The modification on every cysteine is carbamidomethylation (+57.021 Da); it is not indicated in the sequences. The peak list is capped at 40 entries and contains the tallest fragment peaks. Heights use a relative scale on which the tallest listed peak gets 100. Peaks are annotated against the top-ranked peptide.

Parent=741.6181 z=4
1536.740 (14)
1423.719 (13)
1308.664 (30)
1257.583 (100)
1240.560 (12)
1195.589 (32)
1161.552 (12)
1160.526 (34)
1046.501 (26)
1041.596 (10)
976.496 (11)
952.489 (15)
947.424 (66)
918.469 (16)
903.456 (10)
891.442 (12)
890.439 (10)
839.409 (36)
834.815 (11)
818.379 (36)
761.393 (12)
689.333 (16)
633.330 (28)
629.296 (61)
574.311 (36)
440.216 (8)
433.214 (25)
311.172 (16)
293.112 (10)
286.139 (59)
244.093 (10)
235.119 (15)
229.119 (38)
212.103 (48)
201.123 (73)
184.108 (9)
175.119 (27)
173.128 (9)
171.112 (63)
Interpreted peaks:
* 175.119 = y1 +R
* 574.311 = y4 +YVH
* 689.333 = y5 +D
* 818.379 = y6 +E
* 947.424 = y7 +E
* 1046.501 = y8 +V
* 1160.526 = y9 +N
* 1257.583 = y10 +P
* 629.296 = y10 2+
* 171.112 = b2 +GL
* 286.139 = b3 +D
* 1195.589 = b21 2+
* 1240.560 = y10-NH3
* 184.108 = int(PN-CO)
* 201.123 = int(LD-CO)
* 212.103 = int(PN)
* 229.119 = int(LD)
* 235.119 = int(PH)
* 244.093 = int(DQ)
* 293.112 = int(YE)
* 311.172 = int(PNV)
* 440.216 = int(PNVE)
Best candidate: GLDIDQLPHVVNYELPNVEEDYVHR (prob. 90%)
Mods: none | Precursor error: -0.9 ppm | Share of listed intensity explained: 74% | Cleavages seen: 10 of 24 | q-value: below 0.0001 | Neutral mass: 2962.443 Da

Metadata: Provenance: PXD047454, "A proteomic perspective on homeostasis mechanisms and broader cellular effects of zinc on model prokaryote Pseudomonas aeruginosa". Organism of origin: Pseudomonas aeruginosa PAO1. Experimental condition: material: cells; medium: M9 minimal medium; time: 16 h (mid-log phase). Proteins were proteolysed with trypsin. Instrument for these spectra: Q Exactive.